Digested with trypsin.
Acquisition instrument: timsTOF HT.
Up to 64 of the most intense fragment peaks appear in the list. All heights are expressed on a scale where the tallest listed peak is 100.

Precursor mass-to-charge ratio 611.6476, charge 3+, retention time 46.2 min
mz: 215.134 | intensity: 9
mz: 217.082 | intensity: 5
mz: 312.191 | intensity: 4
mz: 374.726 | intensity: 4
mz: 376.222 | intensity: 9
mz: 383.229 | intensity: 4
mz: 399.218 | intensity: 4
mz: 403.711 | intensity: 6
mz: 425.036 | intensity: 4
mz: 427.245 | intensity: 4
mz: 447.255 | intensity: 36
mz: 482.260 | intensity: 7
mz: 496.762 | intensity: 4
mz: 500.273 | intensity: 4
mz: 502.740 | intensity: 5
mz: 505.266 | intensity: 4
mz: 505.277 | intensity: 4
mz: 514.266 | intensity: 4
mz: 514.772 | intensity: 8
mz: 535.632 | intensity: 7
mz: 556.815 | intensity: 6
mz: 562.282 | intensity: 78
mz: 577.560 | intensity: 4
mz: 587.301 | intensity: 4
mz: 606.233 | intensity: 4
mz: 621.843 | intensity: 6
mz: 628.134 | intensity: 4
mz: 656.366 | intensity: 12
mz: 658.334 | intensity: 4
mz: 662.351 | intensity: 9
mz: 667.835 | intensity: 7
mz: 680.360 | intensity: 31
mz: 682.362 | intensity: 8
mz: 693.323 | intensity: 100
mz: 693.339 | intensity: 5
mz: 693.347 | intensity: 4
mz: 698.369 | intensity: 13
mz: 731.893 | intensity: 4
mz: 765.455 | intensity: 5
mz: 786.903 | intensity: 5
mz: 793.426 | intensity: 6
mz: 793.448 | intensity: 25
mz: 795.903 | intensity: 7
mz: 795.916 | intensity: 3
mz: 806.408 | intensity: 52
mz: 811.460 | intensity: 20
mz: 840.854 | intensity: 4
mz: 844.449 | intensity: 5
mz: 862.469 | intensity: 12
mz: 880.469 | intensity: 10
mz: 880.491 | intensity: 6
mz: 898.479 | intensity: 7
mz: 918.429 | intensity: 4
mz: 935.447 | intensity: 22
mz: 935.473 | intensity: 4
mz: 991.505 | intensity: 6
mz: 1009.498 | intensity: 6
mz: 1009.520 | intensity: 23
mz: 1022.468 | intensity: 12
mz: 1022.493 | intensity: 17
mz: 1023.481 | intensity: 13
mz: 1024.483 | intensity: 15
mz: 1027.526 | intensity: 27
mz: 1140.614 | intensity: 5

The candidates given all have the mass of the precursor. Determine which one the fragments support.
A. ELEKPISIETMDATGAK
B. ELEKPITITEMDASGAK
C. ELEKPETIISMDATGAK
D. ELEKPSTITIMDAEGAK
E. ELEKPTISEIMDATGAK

E.

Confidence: 0.99
Assignments: 217.082 [SE internal], 312.191 [PTI internal], 376.222 [y4], 403.711 [y8++], 447.255 [y5], 482.260 [b4-H2O], 500.273 [b4], 502.740 [y10-H2O++], 505.266 [b9-H2O++], 514.266 [b9++], 562.282 [y6], 658.334 [y13-H2O++], 680.360 [b6-H2O], 693.323 [y7], 698.369 [b6], 786.903 [y15-H2O++], 793.448 [b7-H2O], 795.903 [y15++], 806.408 [y8], 811.460 [b7], 880.469 [b8-H2O], 898.479 [b8], 918.429 [y9-NH3], 935.447 [y9], 1009.520 [b9-H2O], 1022.493 [y10], 1027.526 [b9], 1140.614 [b10]